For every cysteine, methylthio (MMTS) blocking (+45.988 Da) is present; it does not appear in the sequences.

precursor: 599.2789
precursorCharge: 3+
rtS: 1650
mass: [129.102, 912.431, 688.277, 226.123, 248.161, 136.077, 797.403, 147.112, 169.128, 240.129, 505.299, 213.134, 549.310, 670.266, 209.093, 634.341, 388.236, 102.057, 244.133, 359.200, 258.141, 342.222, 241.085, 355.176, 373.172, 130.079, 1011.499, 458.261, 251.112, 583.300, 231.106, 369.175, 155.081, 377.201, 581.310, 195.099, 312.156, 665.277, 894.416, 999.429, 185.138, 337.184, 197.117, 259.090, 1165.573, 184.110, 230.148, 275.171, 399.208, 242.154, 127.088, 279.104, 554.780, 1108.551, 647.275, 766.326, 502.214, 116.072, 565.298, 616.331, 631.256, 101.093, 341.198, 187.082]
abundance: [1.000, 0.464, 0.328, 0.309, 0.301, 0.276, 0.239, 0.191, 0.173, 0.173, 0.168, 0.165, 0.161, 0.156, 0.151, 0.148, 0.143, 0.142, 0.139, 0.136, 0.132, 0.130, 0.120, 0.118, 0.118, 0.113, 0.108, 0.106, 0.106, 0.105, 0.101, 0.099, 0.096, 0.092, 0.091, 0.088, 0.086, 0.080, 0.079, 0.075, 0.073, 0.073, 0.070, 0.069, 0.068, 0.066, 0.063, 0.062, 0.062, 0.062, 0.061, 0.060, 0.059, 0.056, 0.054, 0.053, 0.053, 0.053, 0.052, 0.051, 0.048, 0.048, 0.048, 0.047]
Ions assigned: 129.10 y1-H2O, 912.43 y7, 688.28 b6, 248.16 y2, 136.08 imm(Y), 797.40 y6, 147.11 y1, 505.30 y4, 670.27 b6-H2O, 634.34 y5, 373.17 b3, 1011.50 y8, 369.18 int(GPVD), 155.08 int(GP), 377.20 y3, 312.16 int(PVD), 894.42 y7-H2O, 999.43 b9, 259.09 int(EE), 1165.57 y10, 230.15 y2-H2O, 399.21 y6 2+, 127.09 int(GP-CO), 554.78 y9 2+, 1108.55 y9, 766.33 b13-NH3 2+, 502.21 b4, 116.07 y2-NH3 2+, 616.33 y5-H2O, 631.26 b5
Possible peptides: {"DKEEEGPVDYEKETK": 0.99}
Bonds covered: 12 of 14
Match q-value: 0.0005
Residues whose order the peaks leave open: D1-E3

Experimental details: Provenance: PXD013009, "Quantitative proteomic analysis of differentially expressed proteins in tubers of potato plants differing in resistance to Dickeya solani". Sample organism: Solanum tuberosum. Conditions of this sample: material: tuber tissue. The enzyme used for digestion was trypsin. Measured on Q Exactive.